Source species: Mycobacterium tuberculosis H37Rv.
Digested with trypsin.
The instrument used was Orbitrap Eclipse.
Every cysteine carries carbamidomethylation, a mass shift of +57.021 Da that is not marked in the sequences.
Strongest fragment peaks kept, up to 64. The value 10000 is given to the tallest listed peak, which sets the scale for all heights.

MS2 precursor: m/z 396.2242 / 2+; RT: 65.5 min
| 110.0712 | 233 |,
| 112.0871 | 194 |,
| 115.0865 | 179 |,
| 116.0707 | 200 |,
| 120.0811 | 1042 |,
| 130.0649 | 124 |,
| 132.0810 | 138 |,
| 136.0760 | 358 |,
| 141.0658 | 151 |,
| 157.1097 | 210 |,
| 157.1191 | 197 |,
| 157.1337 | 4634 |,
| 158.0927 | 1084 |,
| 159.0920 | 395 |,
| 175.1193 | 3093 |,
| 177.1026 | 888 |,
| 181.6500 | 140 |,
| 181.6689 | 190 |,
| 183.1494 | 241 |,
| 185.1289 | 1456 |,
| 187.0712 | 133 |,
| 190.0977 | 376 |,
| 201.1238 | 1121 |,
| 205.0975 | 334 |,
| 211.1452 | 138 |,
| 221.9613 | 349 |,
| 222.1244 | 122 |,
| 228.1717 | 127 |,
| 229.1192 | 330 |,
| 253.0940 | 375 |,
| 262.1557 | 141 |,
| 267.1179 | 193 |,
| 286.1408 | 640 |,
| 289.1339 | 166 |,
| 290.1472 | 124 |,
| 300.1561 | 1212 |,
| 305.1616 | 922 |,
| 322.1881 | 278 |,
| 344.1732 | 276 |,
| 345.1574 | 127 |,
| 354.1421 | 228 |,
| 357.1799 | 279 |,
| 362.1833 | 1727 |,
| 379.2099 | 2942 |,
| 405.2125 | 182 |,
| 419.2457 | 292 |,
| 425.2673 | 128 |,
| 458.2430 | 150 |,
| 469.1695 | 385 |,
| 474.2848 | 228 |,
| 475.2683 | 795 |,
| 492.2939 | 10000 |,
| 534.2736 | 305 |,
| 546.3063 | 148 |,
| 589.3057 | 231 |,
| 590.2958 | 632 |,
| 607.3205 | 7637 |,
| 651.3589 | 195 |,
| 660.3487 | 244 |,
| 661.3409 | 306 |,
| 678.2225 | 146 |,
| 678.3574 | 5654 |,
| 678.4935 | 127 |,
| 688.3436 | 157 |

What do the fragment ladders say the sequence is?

Neutral precursor mass: 790.434 Da, from m/z 396.2242 at charge 2+.

y ions read from the C-terminal end; the starting point is water plus a proton (19.018):
y1 175.1193: +156.1015 = R
y2 322.1881: +147.0688 = F
y3 379.2099: +57.0218 = G
y4 492.2939: +113.0840 = L/I
y5 607.3205: +115.0266 = D
y6 678.3574: +71.0369 = A
From the last y ion up to MH+: 113.08 = L/I

b ions, from the N-terminus, starting at a proton (1.007):
b2 185.1289: +184.1216 = a mass that would fit A + L/I
b3 300.1561: +115.0272 = D

The spectrum is assigned to LADLGFR, calculated mass 790.434 Da. The steps do not tell L from I, so the letters chosen there are not shown by the ladders.

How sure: near certain
Matched peaks: R-NH3 immonium 112.0871; F immonium 120.0811; y1-H2O 157.1097; a2 157.1337; y1-NH3 158.0927; y1 175.1193; int. GF-CO 177.1026; b2 185.1289; int. AD 187.0712; int. DL-CO 201.1238; int. GF 205.0975; int. DL 229.1192; int. DLG 286.1408; b3 300.1561; y2-NH3 305.1616; y2 322.1881; int. ADLG 357.1799; y3-NH3 362.1833; y3 379.2099; y4-H2O 474.2848; y4-NH3 475.2683; y4 492.2939; y5-H2O 589.3057; y5-NH3 590.2958; y5 607.3205; y6-H2O 660.3487; y6 678.3574